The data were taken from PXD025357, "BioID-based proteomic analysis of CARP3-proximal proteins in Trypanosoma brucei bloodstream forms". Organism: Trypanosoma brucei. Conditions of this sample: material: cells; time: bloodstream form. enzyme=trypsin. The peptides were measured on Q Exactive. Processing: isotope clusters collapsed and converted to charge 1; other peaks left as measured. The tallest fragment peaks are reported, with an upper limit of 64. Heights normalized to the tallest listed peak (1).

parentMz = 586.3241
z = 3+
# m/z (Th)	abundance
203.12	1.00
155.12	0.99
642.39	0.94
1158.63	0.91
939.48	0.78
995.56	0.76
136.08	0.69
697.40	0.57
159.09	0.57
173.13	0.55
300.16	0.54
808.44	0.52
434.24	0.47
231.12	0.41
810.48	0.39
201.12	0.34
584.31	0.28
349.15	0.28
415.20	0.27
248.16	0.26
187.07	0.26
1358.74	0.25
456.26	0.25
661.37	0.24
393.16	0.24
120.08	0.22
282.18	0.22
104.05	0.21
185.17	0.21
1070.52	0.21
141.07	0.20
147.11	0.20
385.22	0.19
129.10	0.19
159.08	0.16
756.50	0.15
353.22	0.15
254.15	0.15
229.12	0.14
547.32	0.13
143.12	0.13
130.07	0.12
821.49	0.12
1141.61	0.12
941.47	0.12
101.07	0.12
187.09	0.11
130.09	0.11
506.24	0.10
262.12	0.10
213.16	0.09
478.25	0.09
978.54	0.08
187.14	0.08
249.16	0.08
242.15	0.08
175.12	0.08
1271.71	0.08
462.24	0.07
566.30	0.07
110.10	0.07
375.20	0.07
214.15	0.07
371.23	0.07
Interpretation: ADLVSIYGQILQAHTK (99%)
PTMs: none | Formula: C79H129N21O24 | Calculated monoisotopic mass: 1755.9519 Da | Precursor error: -0.8 ppm | Bonds covered: 13 of 15 | From protein: Dynein heavy chain, putative (Tb11.02.0760, Q386I6) | Position in protein: 2689-2704 | Neutral mass: 1755.950 Da | Residues the ladder does not order: A1-D2, G8-Q9
Assigned peaks: 1158.63 (y10), 995.56 (y9), 136.08 (Imm-Y), 697.40 (y6), 300.16 (b3), 810.48 (y7), 584.31 (y5), 349.15 (YGQ internal), 248.16 (y2), 187.07 (b2), 1358.74 (y12), 456.26 (y4), 147.11 (y1), 385.22 (y3), 129.10 (y1-H2O), 159.08 (a2), 1141.61 (y10-NH3), 101.07 (Imm-Q), 130.09 (y1-NH3), 978.54 (y9-NH3), 1271.71 (y11), 462.24 (IYGQ internal), 566.30 (y5-H2O)